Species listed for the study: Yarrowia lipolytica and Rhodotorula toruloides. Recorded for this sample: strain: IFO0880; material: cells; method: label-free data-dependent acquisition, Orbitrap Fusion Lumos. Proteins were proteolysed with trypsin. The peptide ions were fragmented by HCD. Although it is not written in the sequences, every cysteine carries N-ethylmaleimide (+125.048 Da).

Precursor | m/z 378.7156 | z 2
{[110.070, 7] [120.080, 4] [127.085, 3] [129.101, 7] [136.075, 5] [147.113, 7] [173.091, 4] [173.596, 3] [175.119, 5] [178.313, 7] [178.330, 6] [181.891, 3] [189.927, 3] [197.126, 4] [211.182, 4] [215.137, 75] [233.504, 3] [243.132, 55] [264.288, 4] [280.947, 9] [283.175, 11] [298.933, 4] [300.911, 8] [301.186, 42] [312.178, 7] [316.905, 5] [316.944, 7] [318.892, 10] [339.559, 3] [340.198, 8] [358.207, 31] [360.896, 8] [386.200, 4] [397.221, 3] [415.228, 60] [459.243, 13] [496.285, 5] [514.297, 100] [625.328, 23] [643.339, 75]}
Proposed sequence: IEVGGPGK (0.99)
Molecular formula: C33H57N9O11
Monoisotopic mass: 755.4178 Da
Explained intensity: 77%
Bonds covered: 6 of 7
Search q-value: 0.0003
Precursor neutral mass: 755.417 Da
Residues whose order the peaks leave open: P6-G7
Annotated peaks: 129.101 = y1-18; 147.113 = y1; 215.137 = a2; 243.132 = b2; 283.175 = y3-18; 301.186 = y3; 340.198 = y4-18; 358.207 = y4; 415.228 = y5; 514.297 = y6; 625.328 = y7-18; 643.339 = y7